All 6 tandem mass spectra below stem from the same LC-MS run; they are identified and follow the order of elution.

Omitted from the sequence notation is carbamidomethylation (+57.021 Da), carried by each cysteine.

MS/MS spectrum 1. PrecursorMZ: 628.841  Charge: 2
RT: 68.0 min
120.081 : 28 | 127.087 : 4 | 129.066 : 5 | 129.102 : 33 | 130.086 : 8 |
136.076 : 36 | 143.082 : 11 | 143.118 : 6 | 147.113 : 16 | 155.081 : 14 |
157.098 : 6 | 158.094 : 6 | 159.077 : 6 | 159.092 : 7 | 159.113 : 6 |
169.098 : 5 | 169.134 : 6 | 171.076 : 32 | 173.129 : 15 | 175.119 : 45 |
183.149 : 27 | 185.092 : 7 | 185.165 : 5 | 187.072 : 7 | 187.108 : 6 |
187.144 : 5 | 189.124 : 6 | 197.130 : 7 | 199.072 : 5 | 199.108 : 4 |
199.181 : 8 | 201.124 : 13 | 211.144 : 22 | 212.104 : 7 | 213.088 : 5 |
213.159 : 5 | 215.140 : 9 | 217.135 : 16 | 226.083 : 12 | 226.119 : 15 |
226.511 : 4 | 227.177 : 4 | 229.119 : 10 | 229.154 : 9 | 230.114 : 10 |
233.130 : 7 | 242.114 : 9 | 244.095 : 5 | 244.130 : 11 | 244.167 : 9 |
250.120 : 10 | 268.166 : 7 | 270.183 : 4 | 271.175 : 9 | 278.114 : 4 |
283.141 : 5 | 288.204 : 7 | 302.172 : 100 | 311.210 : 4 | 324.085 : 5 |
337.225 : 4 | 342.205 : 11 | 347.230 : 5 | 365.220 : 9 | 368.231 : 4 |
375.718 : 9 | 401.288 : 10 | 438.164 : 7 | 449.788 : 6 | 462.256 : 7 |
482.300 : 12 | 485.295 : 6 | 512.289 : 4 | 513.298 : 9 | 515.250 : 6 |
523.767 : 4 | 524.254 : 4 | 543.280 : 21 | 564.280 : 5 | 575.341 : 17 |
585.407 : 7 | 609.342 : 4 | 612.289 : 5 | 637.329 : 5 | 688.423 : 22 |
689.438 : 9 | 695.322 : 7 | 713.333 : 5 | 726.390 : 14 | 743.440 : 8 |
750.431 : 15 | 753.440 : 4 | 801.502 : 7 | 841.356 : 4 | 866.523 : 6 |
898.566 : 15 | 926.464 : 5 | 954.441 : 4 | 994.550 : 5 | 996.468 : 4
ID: ENDPILIDSLK
Confidence: fairly high, 90%
Alternatives: none
Modifications: none; Elemental formula: C55H93N13O20; Bond coverage: 8 of 10; Order not fixed by the main ion series: E1-N2, S9-L10
Ions assigned: y1-H2O 129.102 | y1-NH3 130.086 | y1 147.113 | b2-H2O 226.083 | b2 244.095 | y3 347.230 | b4-H2O 438.164 | y8(2+) 449.788 | y4 462.256 | y5 575.341 | y6 688.423 | y7 801.502 | y8 898.566

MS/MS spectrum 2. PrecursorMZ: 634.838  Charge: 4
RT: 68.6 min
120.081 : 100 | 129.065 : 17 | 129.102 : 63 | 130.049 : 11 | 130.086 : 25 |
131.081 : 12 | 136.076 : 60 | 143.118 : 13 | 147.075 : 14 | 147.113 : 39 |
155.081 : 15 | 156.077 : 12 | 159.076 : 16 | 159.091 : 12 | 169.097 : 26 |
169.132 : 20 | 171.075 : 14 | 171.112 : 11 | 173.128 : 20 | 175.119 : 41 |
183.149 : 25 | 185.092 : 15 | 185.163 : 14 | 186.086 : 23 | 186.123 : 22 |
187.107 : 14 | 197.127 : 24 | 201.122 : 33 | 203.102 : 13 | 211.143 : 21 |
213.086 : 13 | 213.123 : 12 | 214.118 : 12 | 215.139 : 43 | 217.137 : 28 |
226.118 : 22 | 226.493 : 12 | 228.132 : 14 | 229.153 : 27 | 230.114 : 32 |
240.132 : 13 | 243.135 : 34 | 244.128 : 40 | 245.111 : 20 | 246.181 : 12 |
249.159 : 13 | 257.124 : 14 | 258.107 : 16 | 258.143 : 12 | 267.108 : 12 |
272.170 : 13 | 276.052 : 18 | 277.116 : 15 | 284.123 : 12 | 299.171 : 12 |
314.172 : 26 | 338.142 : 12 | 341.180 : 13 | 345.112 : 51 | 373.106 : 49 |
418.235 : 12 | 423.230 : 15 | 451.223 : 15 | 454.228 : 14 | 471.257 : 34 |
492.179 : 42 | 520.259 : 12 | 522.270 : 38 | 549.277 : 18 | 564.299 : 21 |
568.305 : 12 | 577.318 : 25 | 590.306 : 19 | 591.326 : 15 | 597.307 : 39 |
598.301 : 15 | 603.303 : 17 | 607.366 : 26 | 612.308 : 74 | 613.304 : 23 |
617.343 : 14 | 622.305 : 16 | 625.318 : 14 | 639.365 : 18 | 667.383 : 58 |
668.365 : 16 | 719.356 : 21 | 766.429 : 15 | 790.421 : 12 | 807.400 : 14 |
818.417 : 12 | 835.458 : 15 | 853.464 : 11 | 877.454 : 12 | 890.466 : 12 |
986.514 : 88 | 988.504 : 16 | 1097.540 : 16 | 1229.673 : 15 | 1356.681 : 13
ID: KDNLPVVSAANALEQPAVEDAKEK
Confidence: high, 99%
Alternatives: none
Modifications: none; Elemental formula: C109H182N30O39; Bond coverage: 13 of 23; Order not fixed by the main ion series: K1-D2, N3-L4, A9-A12, E14-Q15, P16-A17, D20-E23
Ions assigned: y1-H2O 129.102 | y1-NH3 130.086 | y1 147.113 | b3-NH3(2+) 171.075 | b2-H2O 226.118 | internal SAA 230.114 | b2 244.128 | internal AAN 257.124 | y2-H2O 258.143 | internal NAL 299.171 | internal ALE 314.172 | b8-H2O(2+) 418.235 | b4-NH3 454.228 | b4 471.257 | y10-NH3(2+) 549.277 | b5 568.305 | y5 590.306 | y11-H2O(2+) 613.304 | y11(2+) 622.305 | b6 667.383 | y6 719.356 | b7 766.429 | y7 818.417 | b8-H2O 835.458 | b8 853.464 | y9 986.514 | y10-NH3 1097.540 | y12 1356.681

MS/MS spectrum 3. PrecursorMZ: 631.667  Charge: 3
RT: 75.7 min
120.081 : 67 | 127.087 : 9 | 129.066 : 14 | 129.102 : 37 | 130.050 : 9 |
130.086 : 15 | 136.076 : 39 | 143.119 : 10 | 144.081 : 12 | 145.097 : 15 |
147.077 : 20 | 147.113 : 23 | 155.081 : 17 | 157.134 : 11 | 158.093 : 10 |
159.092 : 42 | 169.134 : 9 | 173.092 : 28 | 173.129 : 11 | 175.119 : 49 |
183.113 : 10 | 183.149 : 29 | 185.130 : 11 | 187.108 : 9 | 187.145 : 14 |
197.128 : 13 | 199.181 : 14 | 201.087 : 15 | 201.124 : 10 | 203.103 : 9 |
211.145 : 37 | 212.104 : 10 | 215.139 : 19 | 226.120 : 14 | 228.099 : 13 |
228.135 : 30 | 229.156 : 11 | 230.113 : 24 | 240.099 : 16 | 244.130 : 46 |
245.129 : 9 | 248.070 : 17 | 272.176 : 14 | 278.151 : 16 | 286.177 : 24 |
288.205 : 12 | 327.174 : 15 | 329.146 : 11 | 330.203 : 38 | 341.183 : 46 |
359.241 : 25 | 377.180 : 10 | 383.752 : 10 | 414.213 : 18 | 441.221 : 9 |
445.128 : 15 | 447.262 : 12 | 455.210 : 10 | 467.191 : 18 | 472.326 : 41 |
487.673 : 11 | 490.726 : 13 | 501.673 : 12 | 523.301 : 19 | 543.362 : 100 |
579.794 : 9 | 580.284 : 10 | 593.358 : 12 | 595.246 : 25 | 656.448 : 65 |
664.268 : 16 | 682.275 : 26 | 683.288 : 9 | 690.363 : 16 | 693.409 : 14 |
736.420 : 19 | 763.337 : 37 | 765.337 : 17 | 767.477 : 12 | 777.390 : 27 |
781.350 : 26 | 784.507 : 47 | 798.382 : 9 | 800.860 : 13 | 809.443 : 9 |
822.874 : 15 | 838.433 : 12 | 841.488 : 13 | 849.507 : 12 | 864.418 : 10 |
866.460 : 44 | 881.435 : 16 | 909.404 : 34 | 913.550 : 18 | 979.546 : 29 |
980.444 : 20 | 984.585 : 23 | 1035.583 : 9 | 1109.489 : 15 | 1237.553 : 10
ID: DDVHQSVQAEQLALALR
Confidence: high, 99%
Alternatives: none
Modifications: none; Elemental formula: C80H133N25O28; Bond coverage: 13 of 16; Order not fixed by the main ion series: D1-H4
Ions assigned: y1-NH3 158.093 | y1 175.119 | y2 288.205 | internal QAE 329.146 | y3 359.241 | b8(2+) 455.210 | b4 467.191 | y4 472.326 | b9(2+) 490.726 | y5 543.362 | b5 595.246 | y6 656.448 | b6-H2O 664.268 | b6 682.275 | b7-H2O 763.337 | y7-NH3 767.477 | b7 781.350 | y7 784.507 | b8 909.404 | y8 913.550 | b9 980.444 | y9 984.585 | b10 1109.489 | b11 1237.553

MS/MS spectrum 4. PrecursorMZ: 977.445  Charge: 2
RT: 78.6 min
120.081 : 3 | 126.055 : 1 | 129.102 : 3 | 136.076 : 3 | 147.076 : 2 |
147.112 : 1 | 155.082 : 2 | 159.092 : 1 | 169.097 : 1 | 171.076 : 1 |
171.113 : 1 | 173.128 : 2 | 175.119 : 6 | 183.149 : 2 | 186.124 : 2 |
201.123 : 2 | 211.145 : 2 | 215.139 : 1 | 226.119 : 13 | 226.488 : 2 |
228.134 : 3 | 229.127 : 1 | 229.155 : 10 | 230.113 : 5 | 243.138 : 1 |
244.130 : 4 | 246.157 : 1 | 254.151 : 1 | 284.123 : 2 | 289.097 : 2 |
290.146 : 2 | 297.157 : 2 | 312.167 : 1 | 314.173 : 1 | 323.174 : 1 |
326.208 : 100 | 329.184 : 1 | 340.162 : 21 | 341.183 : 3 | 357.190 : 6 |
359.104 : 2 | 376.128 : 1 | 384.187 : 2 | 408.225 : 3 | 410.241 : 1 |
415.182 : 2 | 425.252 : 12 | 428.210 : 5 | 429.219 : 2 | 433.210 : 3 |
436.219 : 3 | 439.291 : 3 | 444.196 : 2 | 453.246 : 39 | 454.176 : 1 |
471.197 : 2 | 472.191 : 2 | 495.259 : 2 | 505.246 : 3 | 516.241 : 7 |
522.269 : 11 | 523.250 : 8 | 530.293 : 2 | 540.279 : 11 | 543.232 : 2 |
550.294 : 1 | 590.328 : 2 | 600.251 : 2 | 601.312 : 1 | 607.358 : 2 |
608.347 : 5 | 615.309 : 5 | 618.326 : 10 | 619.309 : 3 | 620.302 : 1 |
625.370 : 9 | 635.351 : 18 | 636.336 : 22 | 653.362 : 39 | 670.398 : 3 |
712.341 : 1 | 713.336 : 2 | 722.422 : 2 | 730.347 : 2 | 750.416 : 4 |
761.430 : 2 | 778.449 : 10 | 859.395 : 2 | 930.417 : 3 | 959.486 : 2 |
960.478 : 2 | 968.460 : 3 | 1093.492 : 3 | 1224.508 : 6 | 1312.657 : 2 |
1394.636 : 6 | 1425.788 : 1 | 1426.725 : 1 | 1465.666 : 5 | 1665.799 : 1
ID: QCSIAGIMYAEDVPEDR
Confidence: fairly high, 90%
Alternatives: none
Modifications: only the fixed ones; Elemental formula: C81H128N22O30S2; Bond coverage: 11 of 16; Order not fixed by the main ion series: Q1-C2, G6-I7, A10-D12, P14-E15
Ions assigned: immonium Y 136.076 | y1 175.119 | b2 289.097 | y2 290.146 | b3-NH3 359.104 | b3 376.128 | b4-H2O 471.197 | b4-NH3 472.191 | y4 516.241 | b5-NH3 543.232 | b6-NH3 600.251 | y5 615.309 | b7-H2O 712.341 | b7-NH3 713.336 | b7 730.347 | y8 930.417 | y9 1093.492 | y10 1224.508 | y12 1394.636 | y13 1465.666 | y15 1665.799

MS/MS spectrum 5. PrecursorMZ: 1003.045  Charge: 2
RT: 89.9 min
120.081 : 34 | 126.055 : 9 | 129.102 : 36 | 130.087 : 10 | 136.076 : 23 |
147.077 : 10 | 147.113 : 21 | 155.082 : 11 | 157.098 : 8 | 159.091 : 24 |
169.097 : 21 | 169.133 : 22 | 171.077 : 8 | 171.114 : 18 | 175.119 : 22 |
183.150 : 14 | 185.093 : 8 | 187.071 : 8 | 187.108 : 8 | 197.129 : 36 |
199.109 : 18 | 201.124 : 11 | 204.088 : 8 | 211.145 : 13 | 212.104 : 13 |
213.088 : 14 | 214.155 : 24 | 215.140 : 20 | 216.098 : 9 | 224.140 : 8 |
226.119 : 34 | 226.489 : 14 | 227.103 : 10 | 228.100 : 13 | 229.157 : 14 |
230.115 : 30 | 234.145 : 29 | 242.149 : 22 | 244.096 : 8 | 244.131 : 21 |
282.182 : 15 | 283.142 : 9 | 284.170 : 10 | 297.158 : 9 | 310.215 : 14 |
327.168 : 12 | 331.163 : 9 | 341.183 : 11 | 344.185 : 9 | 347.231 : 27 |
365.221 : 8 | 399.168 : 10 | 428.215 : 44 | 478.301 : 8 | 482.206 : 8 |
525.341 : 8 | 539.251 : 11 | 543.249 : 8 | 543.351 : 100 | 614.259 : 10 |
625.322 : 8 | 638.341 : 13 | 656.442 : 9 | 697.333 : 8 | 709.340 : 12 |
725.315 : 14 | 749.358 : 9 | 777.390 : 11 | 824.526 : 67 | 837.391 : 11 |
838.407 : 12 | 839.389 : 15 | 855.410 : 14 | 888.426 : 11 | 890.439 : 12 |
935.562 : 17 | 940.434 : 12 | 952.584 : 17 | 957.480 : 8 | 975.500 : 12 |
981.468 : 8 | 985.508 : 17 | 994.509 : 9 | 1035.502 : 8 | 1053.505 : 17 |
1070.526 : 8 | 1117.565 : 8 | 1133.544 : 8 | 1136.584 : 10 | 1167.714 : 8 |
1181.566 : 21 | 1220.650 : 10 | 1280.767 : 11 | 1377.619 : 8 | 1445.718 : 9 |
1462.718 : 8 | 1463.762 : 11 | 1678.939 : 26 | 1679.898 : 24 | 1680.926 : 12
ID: TPQPDWNTIQPALPVLSK
Confidence: high, 99%
Alternatives: none
Modifications: none; Elemental formula: C92H145N23O27; Bond coverage: 12 of 17; Order not fixed by the main ion series: T1-P2, P4-D5, N7-T8, P11-A12, P14-V15
Ions assigned: y1-H2O 129.102 | y1-NH3 130.087 | y1 147.113 | immonium W 159.091 | a2 171.114 | b2 199.109 | y2 234.145 | internal PAL 282.182 | internal QPA 297.158 | internal LPV 310.215 | b3 327.168 | y3 347.231 | internal PDW 399.168 | internal PALPV 478.301 | y5-H2O 525.341 | b5 539.251 | y5 543.351 | internal PDWNT 614.259 | y6 656.442 | a6 697.333 | b6 725.315 | y8 824.526 | y9-NH3 935.562 | b8 940.434 | y9 952.584 | b9-H2O 1035.502 | b9 1053.505 | b10 1181.566 | y12 1280.767 | b13-NH3 1445.718 | b13 1462.718 | y15 1678.939

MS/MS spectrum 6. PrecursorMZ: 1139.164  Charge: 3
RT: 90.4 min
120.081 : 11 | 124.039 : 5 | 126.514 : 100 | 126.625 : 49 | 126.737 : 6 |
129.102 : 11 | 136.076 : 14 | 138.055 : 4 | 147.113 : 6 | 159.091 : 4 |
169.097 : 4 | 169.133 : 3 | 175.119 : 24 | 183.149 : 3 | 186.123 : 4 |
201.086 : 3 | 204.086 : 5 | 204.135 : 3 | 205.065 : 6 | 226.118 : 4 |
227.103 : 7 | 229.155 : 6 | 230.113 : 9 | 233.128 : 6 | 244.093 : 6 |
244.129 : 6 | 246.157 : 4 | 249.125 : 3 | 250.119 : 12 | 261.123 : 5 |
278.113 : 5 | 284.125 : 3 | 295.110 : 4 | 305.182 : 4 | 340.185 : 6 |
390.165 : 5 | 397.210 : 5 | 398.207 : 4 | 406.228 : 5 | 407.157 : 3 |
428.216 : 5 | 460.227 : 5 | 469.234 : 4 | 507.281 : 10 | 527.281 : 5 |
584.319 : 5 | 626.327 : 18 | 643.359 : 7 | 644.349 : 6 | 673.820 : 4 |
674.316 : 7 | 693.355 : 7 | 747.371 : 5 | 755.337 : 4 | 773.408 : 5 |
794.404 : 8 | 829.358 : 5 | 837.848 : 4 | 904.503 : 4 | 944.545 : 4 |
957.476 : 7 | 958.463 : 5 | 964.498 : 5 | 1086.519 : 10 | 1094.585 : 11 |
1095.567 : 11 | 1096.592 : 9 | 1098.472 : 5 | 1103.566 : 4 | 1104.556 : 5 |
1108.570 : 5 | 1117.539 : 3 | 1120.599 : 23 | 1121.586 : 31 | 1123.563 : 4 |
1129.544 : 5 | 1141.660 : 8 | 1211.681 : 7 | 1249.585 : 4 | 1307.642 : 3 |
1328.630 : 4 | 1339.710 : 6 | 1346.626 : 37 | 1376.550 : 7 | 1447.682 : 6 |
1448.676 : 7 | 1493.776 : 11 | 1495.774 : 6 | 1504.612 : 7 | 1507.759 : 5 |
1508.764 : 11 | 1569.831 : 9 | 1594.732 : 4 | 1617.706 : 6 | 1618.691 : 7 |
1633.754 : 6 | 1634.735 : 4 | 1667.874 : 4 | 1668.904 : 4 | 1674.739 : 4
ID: NYNEPVHEDYDQLGM[Oxidation]FTPYEYTWTTTGK
Confidence: high, 98%
Alternatives: none
Modifications: oxidation on M15; Elemental formula: C154H211N35O52S; Bond coverage: 18 of 27; Order not fixed by the main ion series: N1-Y2, N3-D11
Ions assigned: immonium F 120.081 | y1-H2O 129.102 | immonium Y 136.076 | y1 147.113 | immonium W 159.091 | y2-H2O 186.123 | y2 204.135 | a2 250.119 | b2 278.113 | y3 305.182 | internal PYE 390.165 | y4 406.228 | internal YNE 407.157 | y5 507.281 | y11(2+) 673.820 | y6 693.355 | y7 794.404 | b14-NH3(2+) 829.358 | b14(2+) 837.848 | y8 957.476 | y9 1086.519 | y10 1249.585 | y11-H2O 1328.630 | y11 1346.626 | b11 1376.550 | y12 1447.682 | y12 13C 1448.676 | b12 1504.612 | y13 1594.732 | b13 1617.706

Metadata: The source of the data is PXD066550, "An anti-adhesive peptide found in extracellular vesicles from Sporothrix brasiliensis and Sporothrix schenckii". The sample was obtained from Sporothrix sp. Proteins were digested with trypsin. Spectra from Orbitrap Exploris 480, fragmentation method HCD.